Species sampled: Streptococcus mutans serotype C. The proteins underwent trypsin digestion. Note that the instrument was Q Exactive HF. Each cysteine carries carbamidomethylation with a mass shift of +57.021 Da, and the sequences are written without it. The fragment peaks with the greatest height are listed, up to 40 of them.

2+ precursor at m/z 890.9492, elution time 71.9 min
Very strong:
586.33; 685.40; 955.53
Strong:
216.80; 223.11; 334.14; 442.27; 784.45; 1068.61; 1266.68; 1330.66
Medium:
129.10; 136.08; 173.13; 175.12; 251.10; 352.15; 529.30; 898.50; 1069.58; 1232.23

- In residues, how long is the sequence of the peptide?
  Residues: 17.

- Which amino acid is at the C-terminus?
  R = arginine.

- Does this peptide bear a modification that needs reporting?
  Yes. Modification entry: oxidation on M6.

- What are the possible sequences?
  SYTVDM(ox)LGNVVGSPAVR
Certainty: 0.99
Other candidates: none close

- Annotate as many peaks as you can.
  136.08  immonium Y
175.12  y1
223.11  a2
251.10  b2
334.14  b3-H2O
352.15  b3
442.27  y4
529.30  y5
586.33  y6
685.40  y7
784.45  y8
898.50  y9
955.53  y10
1068.61  y11
1266.68  y13-CH4SO
1330.66  y13